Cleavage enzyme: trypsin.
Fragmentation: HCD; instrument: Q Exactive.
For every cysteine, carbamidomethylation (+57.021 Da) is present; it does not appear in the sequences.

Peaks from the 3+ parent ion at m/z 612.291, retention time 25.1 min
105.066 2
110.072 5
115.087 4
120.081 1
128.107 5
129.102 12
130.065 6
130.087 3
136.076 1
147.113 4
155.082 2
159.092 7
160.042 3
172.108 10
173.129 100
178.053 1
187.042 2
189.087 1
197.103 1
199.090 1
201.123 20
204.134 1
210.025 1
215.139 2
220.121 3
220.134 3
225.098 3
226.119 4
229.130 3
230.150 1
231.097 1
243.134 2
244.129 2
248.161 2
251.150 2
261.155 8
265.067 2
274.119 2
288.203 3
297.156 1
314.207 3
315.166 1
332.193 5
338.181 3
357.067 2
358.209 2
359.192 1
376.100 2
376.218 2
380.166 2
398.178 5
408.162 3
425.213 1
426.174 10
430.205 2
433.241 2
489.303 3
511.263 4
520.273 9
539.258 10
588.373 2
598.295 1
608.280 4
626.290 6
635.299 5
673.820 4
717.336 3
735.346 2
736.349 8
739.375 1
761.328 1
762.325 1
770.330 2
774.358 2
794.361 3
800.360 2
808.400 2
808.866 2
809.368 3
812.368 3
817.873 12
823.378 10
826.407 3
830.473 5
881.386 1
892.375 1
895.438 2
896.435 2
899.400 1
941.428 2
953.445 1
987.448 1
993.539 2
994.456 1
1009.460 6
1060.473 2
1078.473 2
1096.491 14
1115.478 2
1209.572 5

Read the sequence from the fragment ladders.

Converting the precursor at m/z 612.291 (3+) to neutral mass gives 1833.851 Da.

For the y series, read from the C-terminus and start from water plus a proton (19.018):
y1 147.113: +128.095 = K
y2 261.155: +114.042 = N
y3 332.193: +71.038 = A
y4 433.241: +101.048 = T
y5 520.273: +87.032 = S
y6 635.299: +115.026 = D
y7 736.349: +101.050 = T
y8 823.378: +87.029 = S
y9 1009.460: +186.082 = W
y10 1096.491: +87.031 = S
y11 1209.572: +113.081 = L/I
Subtract the last y ion from the whole peptide (MH+): 625.29 = a stretch of undetermined residues

Take a proton (1.007) as the start and read the b series from the N-terminus:
b2 201.123: +200.116 = a gap that may be L/I + S, or T + V (this step gives no order)
b? 626.290: +425.167 = a stretch of undetermined residues
b? 739.375: +113.085 = L/I
b? 826.407: +87.032 = S

Sequence with mass gaps: <gap 200.116><gap 425.167>LSWSTDSTANK. L is written for L/I.

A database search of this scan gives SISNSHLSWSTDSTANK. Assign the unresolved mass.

SI weighs 200.116, for the gap of 200.116.
SNSH weighs 425.166, for the gap of 425.167.
The whole peptide comes to 1833.849 Da, against 1833.851 measured.

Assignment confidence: 0.99
Fragment annotation:
y1 +K: 147.113
y2 +N: 261.155
y3 +A: 332.193
y4 +T: 433.241
y5 +S: 520.273
y6 +D: 635.299
y7 +T: 736.349
y8 +S: 823.378
y9 +W: 1009.460
y10 +S: 1096.491
y11 +L: 1209.572
y12 2+ +H: 673.820
y13 2+ +S: 717.336
y14 2+ +N: 774.358
y15 2+ +S: 817.873
b2 +SI: 201.123
b6: 626.290
b7 +L: 739.375
b8 +S: 826.407
y1-H2O: 129.102
y1-NH3: 130.087
y2-NH3: 244.129
y3-NH3: 315.166
y10-H2O: 1078.473
y15-H2O 2+: 808.866
b6-H2O: 608.280
b8-H2O: 808.400
a2: 173.129
a6: 598.295
int(ST): 189.087
int(SH-CO): 197.103
int(SH): 225.098
int(HL): 251.150
int(SW): 274.119
int(SHL): 338.181
int(SHLS): 425.213
int(SNSH): 426.174
imm(H): 110.072
imm(W): 159.092
y15-H2O 2+ M+1: 809.368